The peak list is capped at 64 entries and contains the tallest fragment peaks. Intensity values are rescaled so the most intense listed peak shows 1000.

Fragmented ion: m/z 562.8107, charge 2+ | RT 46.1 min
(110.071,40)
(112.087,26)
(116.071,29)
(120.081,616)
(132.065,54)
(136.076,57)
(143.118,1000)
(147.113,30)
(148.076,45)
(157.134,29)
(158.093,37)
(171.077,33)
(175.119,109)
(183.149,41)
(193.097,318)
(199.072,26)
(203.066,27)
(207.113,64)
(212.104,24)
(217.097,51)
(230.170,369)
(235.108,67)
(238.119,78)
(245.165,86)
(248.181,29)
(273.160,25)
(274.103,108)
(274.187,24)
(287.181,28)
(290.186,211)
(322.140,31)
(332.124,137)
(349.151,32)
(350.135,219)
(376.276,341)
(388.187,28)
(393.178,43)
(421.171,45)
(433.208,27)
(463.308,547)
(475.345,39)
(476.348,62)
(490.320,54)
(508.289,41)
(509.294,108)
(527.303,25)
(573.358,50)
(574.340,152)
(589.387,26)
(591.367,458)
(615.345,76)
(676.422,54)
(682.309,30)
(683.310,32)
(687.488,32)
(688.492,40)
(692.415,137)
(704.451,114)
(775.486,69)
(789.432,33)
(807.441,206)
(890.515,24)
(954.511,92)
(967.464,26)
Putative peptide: FSDAIQSK(+229.16)
Est. probability: 99%
Mass error: -0.7 ppm
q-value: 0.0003
From protein: Golgin subfamily B member 1 (GOLGB1, Q14789)
Location: 2215-2222
Measured neutral mass: 1123.607 Da
Fragment ions:
- 120.081: imm. F
- 463.308: y2
- 591.367: y3
- 230.170: intact tag
- 376.276: y1
- 350.135: b3
- 574.340: y3-NH3
- 332.124: b3-H2O
- 704.451: y4
- 274.103: internal-SDA
- 775.486: y5
- 235.108: b2
- 207.113: a2
- 217.097: b2-H2O
- 573.358: y3-H2O
- 421.171: b4
- 393.178: a4
- 322.140: a3
- 203.066: internal-SD
- 890.515: y6

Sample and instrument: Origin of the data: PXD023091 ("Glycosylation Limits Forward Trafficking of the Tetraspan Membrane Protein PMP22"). The material is from Homo sapiens. Sample details: strain: HEK293; material: cell lysate; treatment: anti-myc co-immunoprecipitation (PMP22 bait); extract: anti-myc immunoprecipitate; method: TMT 6-plex, MudPIT LC-MS/MS. Proteins were cut into peptides with trypsin. MS2 fragmentation method: HCD.